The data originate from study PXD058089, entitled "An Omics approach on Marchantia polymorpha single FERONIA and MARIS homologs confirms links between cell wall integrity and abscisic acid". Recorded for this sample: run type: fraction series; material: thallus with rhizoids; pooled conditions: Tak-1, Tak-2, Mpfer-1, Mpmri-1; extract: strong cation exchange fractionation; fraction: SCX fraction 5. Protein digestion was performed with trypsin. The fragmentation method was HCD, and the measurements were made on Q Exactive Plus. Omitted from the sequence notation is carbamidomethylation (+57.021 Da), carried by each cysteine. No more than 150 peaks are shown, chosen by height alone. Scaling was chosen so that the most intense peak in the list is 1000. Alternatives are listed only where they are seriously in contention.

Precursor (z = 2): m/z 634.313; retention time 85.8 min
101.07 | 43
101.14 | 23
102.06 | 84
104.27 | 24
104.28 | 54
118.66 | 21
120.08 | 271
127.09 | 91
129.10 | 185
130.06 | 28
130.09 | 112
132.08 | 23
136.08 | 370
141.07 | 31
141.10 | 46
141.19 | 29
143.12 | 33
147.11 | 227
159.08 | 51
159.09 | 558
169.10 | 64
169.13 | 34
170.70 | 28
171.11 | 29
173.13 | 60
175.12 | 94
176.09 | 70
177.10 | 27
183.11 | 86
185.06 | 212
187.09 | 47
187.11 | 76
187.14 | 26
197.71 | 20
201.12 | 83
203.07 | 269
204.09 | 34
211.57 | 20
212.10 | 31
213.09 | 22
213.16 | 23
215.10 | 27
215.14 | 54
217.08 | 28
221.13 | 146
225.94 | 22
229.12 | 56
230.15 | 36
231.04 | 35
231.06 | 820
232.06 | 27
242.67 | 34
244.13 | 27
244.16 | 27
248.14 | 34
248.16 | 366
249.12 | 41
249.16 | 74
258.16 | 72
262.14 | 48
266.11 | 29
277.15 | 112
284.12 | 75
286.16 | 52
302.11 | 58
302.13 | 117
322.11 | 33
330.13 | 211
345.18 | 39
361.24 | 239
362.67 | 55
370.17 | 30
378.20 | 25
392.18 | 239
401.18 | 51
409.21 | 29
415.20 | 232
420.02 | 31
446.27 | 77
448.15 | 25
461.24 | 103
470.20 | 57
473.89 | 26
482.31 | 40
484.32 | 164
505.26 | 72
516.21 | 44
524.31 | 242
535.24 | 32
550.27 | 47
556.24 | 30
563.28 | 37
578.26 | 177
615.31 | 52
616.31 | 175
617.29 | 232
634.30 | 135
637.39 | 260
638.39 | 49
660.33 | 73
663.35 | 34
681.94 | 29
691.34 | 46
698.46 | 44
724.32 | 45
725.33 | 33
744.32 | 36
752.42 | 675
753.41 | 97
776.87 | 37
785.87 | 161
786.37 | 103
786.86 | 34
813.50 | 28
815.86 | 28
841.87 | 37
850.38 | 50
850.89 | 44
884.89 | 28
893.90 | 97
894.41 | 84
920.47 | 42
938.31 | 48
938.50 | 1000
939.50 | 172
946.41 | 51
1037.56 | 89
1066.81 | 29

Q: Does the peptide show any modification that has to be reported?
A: No reportable modification.

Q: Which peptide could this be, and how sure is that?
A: DDVWDLYITK - 99%

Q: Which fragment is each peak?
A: 129.10 -> y1-H2O | 130.09 -> y1-NH3 | 136.08 -> imm. Y | 147.11 -> y1 | 159.09 -> imm. W | 187.11 -> int DV-CO | 187.14 -> int IT-CO | 201.12 -> int DL-CO | 203.07 -> a2 | 215.10 -> int DV | 215.14 -> int IT | 229.12 -> int DL | 230.15 -> y2-H2O | 231.06 -> b2 | 232.06 -> b2 iso1 | 248.16 -> y2 | 249.16 -> int LY-CO | 258.16 -> int VW-CO | 277.15 -> int LY | 286.16 -> int VW | 302.13 -> a3 | 330.13 -> b3 | 361.24 -> y3 | 378.20 -> int YIT | 392.18 -> int DLY | 401.18 -> int DVW | 415.20 -> int WDL | 461.24 -> y7-NH3^2+ | 505.26 -> int DLYI | 516.21 -> b4 | 524.31 -> y4 | 578.26 -> int WDLY | 637.39 -> y5 | 638.39 -> y5 iso1 | 744.32 -> b6 | 752.42 -> y6 | 753.41 -> y6 iso1 | 938.50 -> y7 | 939.50 -> y7 iso1 | 1037.56 -> y8

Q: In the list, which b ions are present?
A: b2, b3, b4 and b6.

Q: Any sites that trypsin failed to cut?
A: No, none.